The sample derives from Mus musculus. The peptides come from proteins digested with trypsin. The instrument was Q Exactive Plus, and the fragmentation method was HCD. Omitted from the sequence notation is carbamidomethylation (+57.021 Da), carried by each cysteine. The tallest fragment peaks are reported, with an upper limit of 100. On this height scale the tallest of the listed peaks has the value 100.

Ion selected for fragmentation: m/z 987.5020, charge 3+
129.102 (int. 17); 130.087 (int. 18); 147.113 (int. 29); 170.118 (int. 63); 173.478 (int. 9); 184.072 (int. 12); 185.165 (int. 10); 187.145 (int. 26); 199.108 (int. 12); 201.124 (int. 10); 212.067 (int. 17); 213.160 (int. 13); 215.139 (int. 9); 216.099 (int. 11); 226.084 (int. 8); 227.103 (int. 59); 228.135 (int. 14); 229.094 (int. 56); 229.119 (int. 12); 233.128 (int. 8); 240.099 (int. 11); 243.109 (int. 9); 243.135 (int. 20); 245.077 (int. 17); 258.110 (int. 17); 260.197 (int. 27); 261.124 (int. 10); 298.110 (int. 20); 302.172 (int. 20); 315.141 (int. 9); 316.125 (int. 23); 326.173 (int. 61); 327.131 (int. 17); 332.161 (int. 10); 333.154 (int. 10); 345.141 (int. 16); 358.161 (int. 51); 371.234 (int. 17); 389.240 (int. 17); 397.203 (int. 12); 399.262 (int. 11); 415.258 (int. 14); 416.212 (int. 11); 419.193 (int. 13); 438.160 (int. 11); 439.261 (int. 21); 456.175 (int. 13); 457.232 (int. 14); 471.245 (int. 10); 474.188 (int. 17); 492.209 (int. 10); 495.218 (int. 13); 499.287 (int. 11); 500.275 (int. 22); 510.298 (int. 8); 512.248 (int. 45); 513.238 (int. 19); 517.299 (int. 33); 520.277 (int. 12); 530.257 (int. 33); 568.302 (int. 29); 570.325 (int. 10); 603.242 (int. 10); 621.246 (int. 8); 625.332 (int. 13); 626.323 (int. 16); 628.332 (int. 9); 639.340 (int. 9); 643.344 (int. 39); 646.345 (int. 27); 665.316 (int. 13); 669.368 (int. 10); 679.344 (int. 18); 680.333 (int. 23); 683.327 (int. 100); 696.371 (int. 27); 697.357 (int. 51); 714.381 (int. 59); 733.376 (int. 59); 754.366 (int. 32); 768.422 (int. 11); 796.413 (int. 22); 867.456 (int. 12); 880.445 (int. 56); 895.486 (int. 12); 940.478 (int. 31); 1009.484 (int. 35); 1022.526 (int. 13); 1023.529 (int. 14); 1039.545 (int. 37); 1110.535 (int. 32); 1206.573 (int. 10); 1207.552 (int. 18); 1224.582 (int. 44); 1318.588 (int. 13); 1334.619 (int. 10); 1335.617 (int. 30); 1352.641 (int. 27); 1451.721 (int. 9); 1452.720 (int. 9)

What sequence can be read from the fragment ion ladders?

Precursor at m/z 987.5020 and 3+, hence neutral mass 2959.484 Da.

y series read C-terminus first; origin at water plus a proton (19.018):
y1 147.113: +128.095 = K
y2 260.197: +113.084 = L/I
y3 389.240: +129.043 = E
y4 517.299: +128.059 = Q
y5 646.345: +129.046 = E
y6 733.376: +87.031 = S
y7 880.445: +147.069 = F
y8 1009.484: +129.039 = E
y9 1110.535: +101.051 = T
y10 1224.582: +114.047 = N
y11 1352.641: +128.059 = Q
y12 1451.721: +99.080 = V
Remainder from the last y ion to MH+: 1508.77 = a gap, left open

Series: b; read from: N-terminus; start: a proton (1.007):
b2 229.094: +228.087 = a mass that would fit M + P, or N + N
b3 316.125: +87.031 = S
b? 530.257: +214.132 = a mass that would fit L/I + T
b? 643.344: +113.087 = L/I
b? 714.381: +71.037 = A
b? 940.478: +226.097 = a mass that would fit E + P
b? 1039.545: +99.067 = V

b 1039.545 plus y 1451.721 differs from the neutral mass plus two protons by 470.23 = a gap, left open

These steps get as far as [228.087]S[214.132]LA[226.097]V[470.23]VQNTEFSEQELK, leaving the gaps open. Read L as L or I.

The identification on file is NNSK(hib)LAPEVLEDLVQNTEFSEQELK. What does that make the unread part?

- NN: calculated 228.086, observed 228.087
- K(hib): calculated 214.132, observed 214.132
- PE: calculated 226.095, observed 226.097
- LEDL: calculated 470.238, observed 470.23
The peptide's calculated mass is 2959.466 Da.

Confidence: 90%
Peak annotations:
y1	147.11
y2	260.20
y3	389.24
y4	517.30
y5	646.35
y6	733.38
y7	880.45
y8	1009.48
y9	1110.54
y10	1224.58
y11	1352.64
y12	1451.72
b2	229.09
b3	316.13
b4	530.26
b5	643.34
b6	714.38
b8	940.48
b9	1039.55
b9^2	520.28
y1-18	129.10
y1-17	130.09
y3-18	371.23
y4-18	499.29
y4-17	500.28
y5-18	628.33
y10-18	1206.57
y10-17	1207.55
y11-18	1334.62
y11-17	1335.62
b2-17	212.07
b4-18	512.25
b4-17	513.24
b5-18	625.33
b5-17	626.32
b6-18	696.37
b6-17	697.36
b9-17	1022.53
b10-17^2	568.30
b14-17^2	796.41
int VL-28	185.17
int PE-28	199.11
int EV-28	201.12
int VL	213.16
int LE-28	215.14
int NT	216.10
int PE	227.10
int VQ	228.14
int EV	229.12
int EQ-18	240.10
int QN	243.11
int LE	243.14
int ED	245.08
int EQ	258.11
int SK(hib)	302.17
int PEV	326.17
int NTE-18	327.13
int NTE	345.14
int LED	358.16
int K(hib)LA	399.26
int SK(hib)L	415.26
int PEVL	439.26
int VLED	457.23
int EVLE	471.25
int SEQE	474.19
int NTEF	492.21
int PEVLED	683.33
b9-17 13C	1023.53
y12 13C	1452.72